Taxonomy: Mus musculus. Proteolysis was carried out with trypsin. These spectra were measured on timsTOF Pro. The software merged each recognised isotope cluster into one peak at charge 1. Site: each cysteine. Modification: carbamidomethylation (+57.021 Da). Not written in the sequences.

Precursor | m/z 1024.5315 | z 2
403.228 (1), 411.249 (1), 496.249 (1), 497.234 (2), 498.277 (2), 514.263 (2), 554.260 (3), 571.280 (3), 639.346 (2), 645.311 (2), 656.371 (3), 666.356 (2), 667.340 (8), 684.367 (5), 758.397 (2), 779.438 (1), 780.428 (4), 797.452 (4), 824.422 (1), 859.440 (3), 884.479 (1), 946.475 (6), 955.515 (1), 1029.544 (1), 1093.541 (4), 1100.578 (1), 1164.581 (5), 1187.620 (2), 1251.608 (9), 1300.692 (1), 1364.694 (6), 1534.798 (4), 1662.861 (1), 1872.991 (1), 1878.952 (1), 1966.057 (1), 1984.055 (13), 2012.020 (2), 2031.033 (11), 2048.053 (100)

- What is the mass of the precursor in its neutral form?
  2047.048 Da, the result of (m/z minus 1.00728) times 2.

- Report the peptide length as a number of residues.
  Residues: 19.

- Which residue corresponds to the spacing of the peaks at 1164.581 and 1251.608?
  The gap comes to 87.027. The residue that fits is serine (S), residue mass 87.032.

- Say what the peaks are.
  y3 = 411.25, y4 = 498.28, y5 = 645.31, y6 = 758.40, y7 = 859.44, y8 = 946.48, y9 = 1093.54, y10 = 1164.58, y11 = 1251.61, y12 = 1364.69, y14 = 1534.80, y15 = 1662.86, b5 = 514.26, b6 = 571.28, b7 = 684.37, b8 = 797.45, b9 = 884.48, b10 = 955.52, y9-CH4SO = 1029.54, y10-CH4SO = 1100.58, y11-CH4SO = 1187.62, y12-CH4SO = 1300.69, b5-H2O = 496.25, b5-NH3 = 497.23, b6-NH3 = 554.26, b7-H2O = 666.36, b7-NH3 = 667.34, b8-H2O = 779.44, b8-NH3 = 780.43, a7 = 656.37, p = 2048.05

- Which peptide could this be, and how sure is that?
  LGNTQGIISAFSTIM[Oxidation]SVHR
Match confidence: 99%

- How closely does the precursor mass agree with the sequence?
  Against the calculated m/z of 1024.5333, the error is -1.8 ppm.

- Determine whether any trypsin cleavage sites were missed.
  Count: 0.

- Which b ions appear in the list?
  b5, b6, b7, b8, b9 and b10.

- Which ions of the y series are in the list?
  y3, y4, y5, y6, y7, y8, y9, y10, y11, y12, y14 and y15.